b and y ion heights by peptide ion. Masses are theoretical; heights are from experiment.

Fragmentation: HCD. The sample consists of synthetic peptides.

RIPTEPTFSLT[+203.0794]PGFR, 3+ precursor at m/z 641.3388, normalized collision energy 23
238.634: 22 y(4)^2
270.192: 4 b(2)
476.262: 100 y(4)
515.272: 15 b(9)^2
597.336: 31 b(5)
795.436: 27 b(7)
942.504: 12 b(8)
1029.536: 19 b(9)
1142.620: 12 b(10)

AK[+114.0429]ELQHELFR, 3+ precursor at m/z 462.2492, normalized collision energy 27
175.119: 7 y(1)
314.182: 7 b(2)
322.187: 5 y(2)
351.190: 24 y(5)^2
411.217: 6 b(6)^2
415.219: 4 y(6)^2
435.271: 27 y(3)
471.761: 20 y(7)^2
475.738: 5 b(7)^2
532.280: 2 b(8)^2
536.283: 100 y(8)^2
556.309: 7 b(4)
564.314: 35 y(4)
657.352: 22 y(9)^2
684.367: 6 b(5)
701.373: 30 y(5)
829.432: 5 y(6)
942.516: 3 y(7)
1071.558: 2 y(8)

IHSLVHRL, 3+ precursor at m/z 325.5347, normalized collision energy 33
213.135: 30 y(3)^2
251.150: 27 b(2)
262.669: 10 y(4)^2
288.203: 31 y(2)
319.211: 3 y(5)^2
338.182: 40 b(3)
362.727: 4 y(6)^2
422.251: 8 b(7)^2
425.262: 100 y(3)
431.256: 5 y(7)^2
524.330: 62 y(4)
637.414: 19 y(5)
724.446: 45 y(6)

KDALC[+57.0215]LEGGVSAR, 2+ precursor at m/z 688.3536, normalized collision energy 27
175.119: 11 y(1)
244.129: 26 b(2)
246.156: 3 y(2)
315.166: 16 b(3)
333.188: 10 y(3)
428.250: 24 b(4)
432.257: 2 y(4)
489.278: 8 y(5)
531.274: 2 y(10)^2
546.299: 50 y(6)
588.281: 17 b(5)
675.342: 56 y(7)
701.365: 18 b(6)
788.426: 47 y(8)
830.408: 18 b(7)
887.429: 3 b(8)
948.457: 100 y(9)
1043.519: 6 b(10)
1061.541: 28 y(10)
1130.551: 2 b(11)
1132.578: 39 y(11)
1201.588: 2 b(12)
1247.605: 55 y(12)

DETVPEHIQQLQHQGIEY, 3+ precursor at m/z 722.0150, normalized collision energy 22
182.081: 29 y(1)
245.077: 29 b(2)
311.124: 6 y(2)
346.124: 19 b(3)
445.193: 8 b(4)
609.288: 2 y(5)
645.820: 2 b(11)^2
746.347: 2 y(6)
747.378: 4 y(12)^2
778.379: 2 b(13)^2
808.347: 4 b(7)
860.426: 100 y(14)^2
874.405: 2 y(7)
909.960: 20 y(15)^2
927.461: 20 b(16)^2
960.484: 44 y(16)^2
991.982: 33 b(17)^2

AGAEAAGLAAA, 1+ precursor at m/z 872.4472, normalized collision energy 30
200.103: 23 b(3)
329.146: 59 b(4)
400.183: 77 b(5)
471.220: 54 b(6)
528.241: 80 b(7)
641.325: 100 b(8)
712.362: 71 b(9)
783.400: 15 b(10)

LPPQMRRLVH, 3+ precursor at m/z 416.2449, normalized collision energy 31
156.077: 11 y(1)
211.144: 3 b(2)
262.669: 6 y(4)^2
470.269: 1 y(7)^2
496.795: 2 b(8)^2
518.795: 100 y(8)^2
524.330: 2 y(4)
567.322: 54 y(9)^2

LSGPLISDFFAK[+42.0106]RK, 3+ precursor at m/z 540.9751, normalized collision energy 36
147.113: 1 y(1)
201.123: 13 b(2)
272.682: 1 y(4)^2
303.214: 5 y(2)
346.216: 4 y(5)^2
355.198: 17 b(4)
419.750: 12 y(6)^2
468.282: 6 b(5)
473.319: 8 y(3)
477.264: 5 y(7)^2
520.780: 30 y(8)^2
544.357: 19 y(4)
577.322: 35 y(9)^2
633.864: 17 y(10)^2
682.390: 15 y(11)^2
691.425: 21 y(5)
710.901: 13 y(12)^2
754.417: 10 y(13)^2
838.493: 34 y(6)
953.520: 22 y(7)
1040.552: 100 y(8)
1153.636: 35 y(9)
1266.720: 9 y(10)